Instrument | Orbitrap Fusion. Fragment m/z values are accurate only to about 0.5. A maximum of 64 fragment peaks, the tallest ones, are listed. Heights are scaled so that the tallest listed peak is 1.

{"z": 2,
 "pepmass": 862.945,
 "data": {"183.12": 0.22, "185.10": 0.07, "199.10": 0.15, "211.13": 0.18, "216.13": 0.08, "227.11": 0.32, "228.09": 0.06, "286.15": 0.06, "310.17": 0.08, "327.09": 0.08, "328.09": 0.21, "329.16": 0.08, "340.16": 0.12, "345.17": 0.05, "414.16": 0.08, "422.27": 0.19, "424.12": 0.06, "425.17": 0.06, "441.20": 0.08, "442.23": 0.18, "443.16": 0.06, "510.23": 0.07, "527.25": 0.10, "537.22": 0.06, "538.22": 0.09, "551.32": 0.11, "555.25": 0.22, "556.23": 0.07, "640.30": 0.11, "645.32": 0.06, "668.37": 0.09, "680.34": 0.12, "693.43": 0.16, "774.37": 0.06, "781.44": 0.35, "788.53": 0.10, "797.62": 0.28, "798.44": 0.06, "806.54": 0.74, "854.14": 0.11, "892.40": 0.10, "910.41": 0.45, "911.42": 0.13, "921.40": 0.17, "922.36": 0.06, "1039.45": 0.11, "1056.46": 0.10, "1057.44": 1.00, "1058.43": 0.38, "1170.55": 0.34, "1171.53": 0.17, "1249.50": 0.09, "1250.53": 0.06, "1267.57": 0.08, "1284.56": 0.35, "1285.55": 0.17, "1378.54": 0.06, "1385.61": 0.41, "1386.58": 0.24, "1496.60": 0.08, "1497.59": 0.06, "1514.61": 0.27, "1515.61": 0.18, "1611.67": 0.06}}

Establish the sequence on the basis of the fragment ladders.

Given a precursor m/z of 862.945 and a charge of 2+, the neutral mass equals 1723.875 Da.

y ladder (C-terminus first), start = water + proton (19.018):
y? 422.27: +403.25 = a gap, left open
y? 551.32: +129.05 = E
y? 680.34: +129.02 = E
y? 781.44: +101.10 = T
y? 910.41: +128.97 = E
y? 1057.44: +147.03 = F
y? 1170.55: +113.11 = L/I
y? 1284.56: +114.01 = N
y? 1385.61: +101.05 = T
y? 1514.61: +129.00 = E
y? 1611.67: +97.06 = P
Going from the last y ion to the whole peptide (MH+): 113.21 = L/I

With a proton (1.007) as the starting point, the b ladder from the N-terminus reads:
b2 211.13: +210.12 = a gap consistent with L/I + P
b3 340.16: +129.03 = E
b4 441.20: +101.04 = T
b5 555.25: +114.05 = N
b6 668.37: +113.12 = L/I

Sequence with mass gaps: LPETNLFETEE[403.25]. Mass does not tell L from I, so L stands for either.

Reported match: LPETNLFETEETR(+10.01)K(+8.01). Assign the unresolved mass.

TR(+10.01)K(+8.01) accounts for the 403.25 gap (calc. 403.266).
Whole peptide: calculated 1723.875 Da, measured 1723.875.

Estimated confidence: almost certain
Peaks accounted for: a2 183.12, b2 211.13, b3 340.16, y3 422.27, b4-NH3 424.12, b4 441.20, a5 527.25, b5-H2O 537.22, b5-NH3 538.22, y4 551.32, b5 555.25, b5 isotope 556.23, a6 640.30, b6 668.37, y5 680.34, y11++ 693.43, y6 781.44, y13++ 806.54, parent-H2O++ 854.14, y7-H2O 892.40, y7 910.41, y7 isotope 911.42, y8-H2O 1039.45, y8 1057.44, y8 isotope 1058.43, y9 1170.55, y9 isotope 1171.53, y10-NH3 1267.57, y10 1284.56, y11 1385.61, y12-H2O 1496.60, y12 1514.61, y12 isotope 1515.61, y13 1611.67